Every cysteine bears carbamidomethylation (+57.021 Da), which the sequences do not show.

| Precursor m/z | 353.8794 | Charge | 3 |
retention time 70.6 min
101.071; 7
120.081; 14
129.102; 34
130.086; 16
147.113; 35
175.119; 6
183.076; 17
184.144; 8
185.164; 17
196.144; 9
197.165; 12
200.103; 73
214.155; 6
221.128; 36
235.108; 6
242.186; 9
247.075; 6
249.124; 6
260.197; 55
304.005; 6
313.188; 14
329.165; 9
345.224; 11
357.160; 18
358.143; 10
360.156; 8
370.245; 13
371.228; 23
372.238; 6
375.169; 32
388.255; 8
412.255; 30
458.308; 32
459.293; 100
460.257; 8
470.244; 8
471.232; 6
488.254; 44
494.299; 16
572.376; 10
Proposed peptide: KMDLLAQIK, probability 99%
Mods: none; Chemical formula: C47H86N12O13S; Theoretical neutral mass: 1058.6158 Da; Explained intensity: 69%; Bonds covered: 6 of 8; Organism: Helicobacter cinaedi
Interpreted peaks:
| m/z | ion |
|---|---|
| 147.113 | y1 |
| 260.197 | y2 |
| 388.255 | y3 |
| 459.293 | y4 |
| 572.376 | y5 |
| 375.169 | b3 |
| 488.254 | b4 |
| 129.102 | y1-H2O |
| 130.086 | y1-NH3 |
| 242.186 | y2-H2O |
| 370.245 | y3-H2O |
| 371.228 | y3-NH3 |
| 357.160 | b3-H2O |
| 358.143 | b3-NH3 |
| 470.244 | b4-H2O |
| 471.232 | b4-NH3 |
| 460.257 | a4 |
| 200.103 | internal AQ |
| 247.075 | internal MD |
| 313.188 | internal LAQ |
| 360.156 | internal MDL |
| 101.071 | immonium Q |

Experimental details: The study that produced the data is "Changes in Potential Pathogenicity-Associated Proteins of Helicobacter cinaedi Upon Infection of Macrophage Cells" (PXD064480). Source species: Helicobacter cinaedi CCUG 18818 = ATCC BAA-847. The sample: strain: ATCC BAA-847. The peptides result from digestion with trypsin. Acquisition was done on Q Exactive HF.